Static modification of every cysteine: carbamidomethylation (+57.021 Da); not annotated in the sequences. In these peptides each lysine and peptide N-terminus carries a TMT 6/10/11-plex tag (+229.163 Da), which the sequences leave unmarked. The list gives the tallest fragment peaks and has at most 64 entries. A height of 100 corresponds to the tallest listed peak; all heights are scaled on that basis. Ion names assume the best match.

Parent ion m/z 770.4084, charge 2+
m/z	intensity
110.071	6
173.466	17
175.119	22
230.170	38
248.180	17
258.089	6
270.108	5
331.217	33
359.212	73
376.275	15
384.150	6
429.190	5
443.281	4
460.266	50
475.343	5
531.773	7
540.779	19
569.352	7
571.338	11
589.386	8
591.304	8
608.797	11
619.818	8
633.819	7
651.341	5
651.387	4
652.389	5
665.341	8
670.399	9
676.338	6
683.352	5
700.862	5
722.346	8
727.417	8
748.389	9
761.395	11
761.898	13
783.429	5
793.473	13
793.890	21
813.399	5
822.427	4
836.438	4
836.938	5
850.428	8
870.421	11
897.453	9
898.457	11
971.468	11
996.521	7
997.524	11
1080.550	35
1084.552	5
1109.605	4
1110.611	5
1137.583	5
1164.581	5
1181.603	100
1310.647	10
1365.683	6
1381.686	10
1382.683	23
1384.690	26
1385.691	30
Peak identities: [(110.071, "immonium H"), (175.119, "y1"), (230.170, "tag ion"), (331.217, "a1"), (359.212, "b1"), (460.266, "y3"), (531.773, "b8-H2O(2+)"), (540.779, "b8(2+)"), (569.352, "b3"), (591.304, "y10(2+)"), (633.819, "b9(2+)"), (652.389, "b4-H2O"), (670.399, "b4"), (676.338, "y5"), (683.352, "b10(2+)"), (727.417, "b5"), (761.395, "p-H2O(2+)"), (761.898, "p-NH3(2+)"), (813.399, "y6"), (870.421, "y7"), (971.468, "y8"), (1080.550, "b8"), (1084.552, "y9"), (1164.581, "y10-NH3"), (1181.603, "y10")]
Rank 1: EPLTGHTDWVR (prob. 99%)
Formula: C66[13C]4H107N18[15N]O20
Precursor error: -1.4 ppm
Share of listed intensity explained: 57%
From protein: Protein transport protein SEC13 (SEC13, G0SA60)
Location: 211-221
Neutral mass: 1538.802 Da

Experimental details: Source species: Thermochaetoides thermophila. Sample conditions: strain: CGMCC 3.17990; material: mycelium; medium: CCM medium; time: 3 days growth; temperature: 30, 50 and 55 °C mixed in one TMT set; fraction: 16. Digestion: trypsin. Data were collected with HCD fragmentation on Q Exactive Plus.